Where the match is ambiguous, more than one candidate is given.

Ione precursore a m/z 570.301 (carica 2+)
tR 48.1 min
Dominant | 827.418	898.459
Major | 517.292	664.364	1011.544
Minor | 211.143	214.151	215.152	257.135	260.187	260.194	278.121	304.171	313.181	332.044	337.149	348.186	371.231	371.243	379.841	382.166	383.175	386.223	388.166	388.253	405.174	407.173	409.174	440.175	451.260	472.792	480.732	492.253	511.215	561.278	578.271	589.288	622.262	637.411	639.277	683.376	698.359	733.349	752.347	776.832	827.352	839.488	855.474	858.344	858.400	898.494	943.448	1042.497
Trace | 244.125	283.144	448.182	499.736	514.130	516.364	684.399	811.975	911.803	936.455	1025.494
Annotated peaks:
a2: 214.151
y2: 260.194
b3: 313.181
int. LAY: 348.186
y3-NH3: 371.231
y3: 388.253
int. FEQ: 405.174
int. YFE: 440.175
int. AYFE: 511.215
y4: 517.292
y5: 664.364
b6: 752.347
y6: 827.418
y7: 898.459
y8: 1011.544
Hits:
  [Carbamidomethyl]-ALAYFEQLK - 90%
Formula: C54H82N12O15
Matched intensity: 54%
Bonds covered: 7 of 8
Order taken from the database: L8-K9

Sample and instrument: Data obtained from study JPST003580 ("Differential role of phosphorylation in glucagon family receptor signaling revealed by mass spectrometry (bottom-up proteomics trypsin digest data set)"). Material from Homo sapiens was analysed. Conditions of this sample: strain: FreeStyle 293-F; material: cells; treatment: vehicle (DMSO); time: 10 min. Enzyme: trypsin.